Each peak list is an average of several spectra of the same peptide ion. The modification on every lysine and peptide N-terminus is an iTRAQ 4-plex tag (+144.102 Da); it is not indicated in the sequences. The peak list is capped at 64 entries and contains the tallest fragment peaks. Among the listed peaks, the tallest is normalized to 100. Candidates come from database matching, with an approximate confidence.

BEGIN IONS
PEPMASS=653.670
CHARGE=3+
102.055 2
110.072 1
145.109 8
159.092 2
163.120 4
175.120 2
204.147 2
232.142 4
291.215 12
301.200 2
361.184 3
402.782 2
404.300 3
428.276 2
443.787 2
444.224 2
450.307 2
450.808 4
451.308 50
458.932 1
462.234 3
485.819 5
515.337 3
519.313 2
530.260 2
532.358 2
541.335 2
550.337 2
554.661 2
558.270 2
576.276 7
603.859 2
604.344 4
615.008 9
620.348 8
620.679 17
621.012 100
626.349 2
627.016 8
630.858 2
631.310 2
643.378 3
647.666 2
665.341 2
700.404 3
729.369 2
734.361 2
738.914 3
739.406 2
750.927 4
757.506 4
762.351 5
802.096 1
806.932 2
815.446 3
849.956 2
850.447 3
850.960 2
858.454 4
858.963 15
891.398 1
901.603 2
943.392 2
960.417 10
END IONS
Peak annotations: 291.215 -> y1 +K | 404.300 -> y2 +I | 532.358 -> y3 +Q | 402.782 -> y4^2 +K | 901.603 -> y5 +P | 451.308 -> y5^2 | 232.142 -> b1 +S | 361.184 -> b2 +E | 462.234 -> b3 +T | 576.276 -> b4 +N | 762.351 -> b5 +W | 891.398 -> b6 +E | 515.337 -> y3-NH3 | 485.819 -> y6-H3PO4^2 | 550.337 -> y7-H3PO4^2 | 643.378 -> y8-H3PO4^2 | 700.404 -> y9-H3PO4^2 | 750.927 -> y10-H3PO4^2 | 815.446 -> y11-H3PO4^2 | 444.224 -> b3-H2O | 558.270 -> b4-H2O | 960.417 -> b7-H3PO4 | 665.341 -> b9-H3PO4^2 | 729.369 -> b10-H3PO4^2 | 204.147 -> a1 | 734.361 -> a5 | 621.012 -> parent-H3PO4^3 | 647.666 -> parent-H2O^3 | 102.055 -> imm. E | 159.092 -> imm. W | 145.109 -> cleaved tag
Proposed peptide: SETNWES[Phospho]PKQIK
Estimated confidence: 0.99
Modifications: phosphorylation on S7
Chemical formula: C75[13C]9H136N20[15N]3O28P
Intensity explained: 68%
Backbone bonds with an ion: 11 of 11
Protein match: Protein LYRIC (Mtdh, Q80WJ7)
Location: 559-570
Species: Mus musculus

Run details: Biological source: Mus musculus. Frag. method: HCD.